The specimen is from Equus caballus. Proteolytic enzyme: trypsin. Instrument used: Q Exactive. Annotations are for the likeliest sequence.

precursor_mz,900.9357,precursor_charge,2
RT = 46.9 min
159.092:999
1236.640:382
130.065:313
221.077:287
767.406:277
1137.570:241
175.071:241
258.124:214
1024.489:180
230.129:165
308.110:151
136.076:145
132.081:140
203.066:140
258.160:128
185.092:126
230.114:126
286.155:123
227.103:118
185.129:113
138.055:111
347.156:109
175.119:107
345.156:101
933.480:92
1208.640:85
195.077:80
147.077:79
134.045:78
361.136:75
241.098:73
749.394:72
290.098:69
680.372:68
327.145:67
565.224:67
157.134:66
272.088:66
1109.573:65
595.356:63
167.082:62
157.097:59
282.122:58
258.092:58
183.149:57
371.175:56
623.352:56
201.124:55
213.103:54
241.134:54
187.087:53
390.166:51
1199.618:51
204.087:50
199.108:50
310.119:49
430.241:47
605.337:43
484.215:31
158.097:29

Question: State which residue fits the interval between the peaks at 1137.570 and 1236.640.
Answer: They sit 99.070 apart, and that matches valine (V) (residue mass 99.068).

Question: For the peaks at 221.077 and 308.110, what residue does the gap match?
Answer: The residue matching the gap of 87.033 is serine (S), residue mass 87.032.

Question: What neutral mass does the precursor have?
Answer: The expression (m/z − 1.00728) × 2 evaluates to 1799.857 Da.

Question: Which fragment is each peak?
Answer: 134.05: y1; 147.08: int. SS-CO; 157.10: int. SP-CO; 157.13: a2; 159.09: imm. W; 167.08: int. SP-H2O; 175.07: int. SS; 185.09: int. SP; 185.13: b2; 201.12: int. VT; 203.07: y2-H2O; 221.08: y2; 230.13: int. WA-CO; 258.09: int. PC[+57.0215]; 258.12: int. WA; 258.16: int. VW-CO; 282.12: int. HGS; 286.16: int. VW; 290.10: y3-H2O; 308.11: y3; 327.15: int. WAS-H2O; 345.16: int. WAS; 361.14: y4-H2O; 371.18: int. PC[+57.0215]L; 565.22: y5; 595.36: a6; 605.34: b6-H2O; 623.35: b6; 680.37: b7; 749.39: b8-H2O; 767.41: b8; 1024.49: b10; 1109.57: a11; 1137.57: b11; 1208.64: a12; 1236.64: b12

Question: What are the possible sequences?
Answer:
  LAVTTHGSPC[+57.0215]LVWASSD, probability 99%